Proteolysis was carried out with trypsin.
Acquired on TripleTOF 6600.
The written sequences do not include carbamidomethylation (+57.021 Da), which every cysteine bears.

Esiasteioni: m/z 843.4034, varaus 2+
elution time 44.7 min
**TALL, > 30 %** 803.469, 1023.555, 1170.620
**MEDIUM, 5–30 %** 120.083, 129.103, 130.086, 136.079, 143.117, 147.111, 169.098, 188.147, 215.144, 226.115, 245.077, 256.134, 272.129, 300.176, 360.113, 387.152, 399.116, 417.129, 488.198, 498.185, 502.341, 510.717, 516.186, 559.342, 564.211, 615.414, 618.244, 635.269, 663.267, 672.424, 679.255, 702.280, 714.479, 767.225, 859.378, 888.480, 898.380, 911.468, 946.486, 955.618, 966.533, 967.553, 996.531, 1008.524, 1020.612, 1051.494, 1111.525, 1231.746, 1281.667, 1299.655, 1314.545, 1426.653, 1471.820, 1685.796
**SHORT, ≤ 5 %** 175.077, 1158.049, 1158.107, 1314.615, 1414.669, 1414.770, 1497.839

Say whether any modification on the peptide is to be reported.
No modifications to list.

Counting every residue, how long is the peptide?
The peptide has 15 residues.

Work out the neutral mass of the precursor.
Using (m/z − 1.00728) × 2, the mass is 1684.792 Da.

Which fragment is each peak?
147.111 y1 +K; 559.342 y5; 672.424 y6 +L; 803.469 y7 +M; 966.533 y8 +Y; 1023.555 y9 +G; 1170.620 y10 +F; 1299.655 y11 +E; 1414.669 y12 +D; 272.129 b3 +VGD; 387.152 b4 +D; 516.186 b5 +E; 663.267 b6 +F; 130.086 y1-NH3; 1281.667 y11-H2O; 498.185 b5-H2O; 702.280 b7-H2O; 129.103 a2; 488.198 a5; 635.269 a6; 1685.796 parent; 245.077 internal DE; 120.083 immonium F; 136.079 immonium Y

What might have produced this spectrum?
  VGDDEFGYMLADILK: 99%

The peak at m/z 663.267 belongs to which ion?
m/z 663.267: b6, the first 6 residues (VGDDEF), charge 1+.